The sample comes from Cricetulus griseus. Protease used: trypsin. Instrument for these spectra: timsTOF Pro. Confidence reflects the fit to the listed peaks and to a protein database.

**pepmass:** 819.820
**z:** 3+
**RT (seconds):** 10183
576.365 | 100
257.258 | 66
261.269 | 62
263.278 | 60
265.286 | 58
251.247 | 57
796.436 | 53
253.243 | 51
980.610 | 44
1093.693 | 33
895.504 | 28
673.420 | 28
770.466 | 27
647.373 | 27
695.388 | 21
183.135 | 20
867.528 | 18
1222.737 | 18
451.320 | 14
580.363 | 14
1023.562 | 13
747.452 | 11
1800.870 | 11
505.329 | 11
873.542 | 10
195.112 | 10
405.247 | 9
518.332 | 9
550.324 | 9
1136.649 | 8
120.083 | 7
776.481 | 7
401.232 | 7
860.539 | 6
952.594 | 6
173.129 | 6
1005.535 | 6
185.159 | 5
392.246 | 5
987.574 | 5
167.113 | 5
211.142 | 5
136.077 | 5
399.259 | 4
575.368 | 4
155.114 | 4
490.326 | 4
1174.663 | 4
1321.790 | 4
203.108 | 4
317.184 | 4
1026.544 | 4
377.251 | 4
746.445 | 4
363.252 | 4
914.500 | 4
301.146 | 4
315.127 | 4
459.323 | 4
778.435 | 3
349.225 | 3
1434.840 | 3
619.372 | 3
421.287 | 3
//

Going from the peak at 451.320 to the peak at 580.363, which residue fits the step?
gap=129.043; residue=glutamate (E); residue mass=129.043

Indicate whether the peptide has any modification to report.
Yes. Modification entry: a TMTpro tag on the N-terminus and a TMTpro tag on K17.

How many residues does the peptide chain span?
17 amino acid residues.

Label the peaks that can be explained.
451.320 y1, 580.363 y2, 695.388 y3, 796.436 y4, 895.504 y5, 1023.562 y6, 1136.649 y7, 392.246 b1, 505.329 b2, 576.365 b3, 673.420 b4, 770.466 b5, 867.528 b6, 980.610 b7, 1093.693 b8, 1222.737 b9, 195.112 int PP, 211.142 int PL, 405.247 int PPPL, 518.332 int PPPLI, 550.324 int PPLIE, 647.373 int PPPLIE

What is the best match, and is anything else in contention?
1) [TMTpro]-SLAPPPLIEVLQVTDEK[TMTpro], probability 99%

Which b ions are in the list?
b1, b2, b3, b4, b5, b6, b7, b8 and b9.

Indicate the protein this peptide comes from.
Protein kintoun (Dnaaf2, A0A8C2M3E8), residues 635 to 651.

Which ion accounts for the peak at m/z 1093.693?
The signal at m/z 1093.693 is annotated b8: the first 8 residues (SLAPPPLI), charge 1+.